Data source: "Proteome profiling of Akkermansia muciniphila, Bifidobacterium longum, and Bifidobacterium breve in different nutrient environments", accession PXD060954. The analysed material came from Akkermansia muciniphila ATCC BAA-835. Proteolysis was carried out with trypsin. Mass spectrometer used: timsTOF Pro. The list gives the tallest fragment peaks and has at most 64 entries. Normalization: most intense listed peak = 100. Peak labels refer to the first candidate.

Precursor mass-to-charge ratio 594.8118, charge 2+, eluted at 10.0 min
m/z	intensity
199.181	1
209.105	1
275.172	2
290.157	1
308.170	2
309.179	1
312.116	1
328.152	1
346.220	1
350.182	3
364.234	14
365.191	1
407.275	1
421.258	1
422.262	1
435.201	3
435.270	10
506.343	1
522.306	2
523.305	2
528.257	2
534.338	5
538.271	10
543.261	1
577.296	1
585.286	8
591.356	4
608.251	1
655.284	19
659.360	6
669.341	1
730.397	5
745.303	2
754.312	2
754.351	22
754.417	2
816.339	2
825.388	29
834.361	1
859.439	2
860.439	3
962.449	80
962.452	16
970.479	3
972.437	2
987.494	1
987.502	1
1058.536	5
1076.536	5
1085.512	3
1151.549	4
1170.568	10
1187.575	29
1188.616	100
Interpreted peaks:
* 275.17 = y3+
* 435.20 = y4+
* 655.28 = y6+
* 328.15 = y6++
* 754.35 = y7+
* 825.39 = y8+
* 962.45 = y9+
* 538.27 = y10++
* 364.23 = b3+
* 435.27 = b4+
* 534.34 = b5+
* 591.36 = b6+
* 754.42 = b7+
* 346.22 = b3-H2O+
* 199.18 = a2+
* 407.28 = a4+
* 506.34 = a5+
* 1188.62 = precursor+
* 308.17 = HAV internal
* 365.19 = HAVG internal
* 421.26 = IHAV internal
Candidates, best first:
1. IIHAVGYC[Carbamidomethyl]GAK [high, 99%]
PTMs: carbamidomethylation on C8 | Elemental formula: C53H85N15O14S | Explained intensity: 56% | Backbone bonds with an ion: 8 of 10 | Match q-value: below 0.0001 | Residues the ladder does not order: G9-K11
Likely interfering peptide: EAQEAHSFIR [z=2] - y4+ 522.31, y5+ 659.36, y6+ 730.40, y7+ 859.44, y8+ 987.50, y9+ 1058.54